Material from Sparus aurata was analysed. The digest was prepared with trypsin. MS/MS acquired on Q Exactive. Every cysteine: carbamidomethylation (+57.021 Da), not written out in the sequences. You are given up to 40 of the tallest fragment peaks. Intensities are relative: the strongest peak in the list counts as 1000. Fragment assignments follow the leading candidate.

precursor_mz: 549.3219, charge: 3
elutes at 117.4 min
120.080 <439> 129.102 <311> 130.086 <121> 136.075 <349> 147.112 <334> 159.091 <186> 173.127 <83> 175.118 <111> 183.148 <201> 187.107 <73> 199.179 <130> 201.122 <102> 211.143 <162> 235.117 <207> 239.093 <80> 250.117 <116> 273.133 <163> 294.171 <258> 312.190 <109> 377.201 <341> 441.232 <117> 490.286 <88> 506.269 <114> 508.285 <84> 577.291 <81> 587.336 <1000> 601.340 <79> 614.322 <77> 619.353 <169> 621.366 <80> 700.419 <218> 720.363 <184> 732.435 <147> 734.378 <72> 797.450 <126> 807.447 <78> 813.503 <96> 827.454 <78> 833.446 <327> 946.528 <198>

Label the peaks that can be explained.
{"y1-H2O": 129.10, "y1-NH3": 130.09, "y1": 147.11, "internal-LP-CO": 183.15, "a2": 187.11, "internal-LP": 211.14, "internal-PH": 235.12, "y5++": 294.17, "internal-PIT": 312.19, "y3": 377.20, "internal-PITE": 441.23, "y4": 490.29, "internal-PHTGL": 506.27, "y5": 587.34, "internal-PHTGLL": 619.35, "y6": 700.42, "b7": 720.36, "y7": 813.50, "b8": 833.45, "b9": 946.53}

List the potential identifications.
* VDPHTGLLLLPITEK (firm, 99%)

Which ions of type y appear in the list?
y1, y3, y4, y5, y6 and y7.

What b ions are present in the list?
b7, b8 and b9.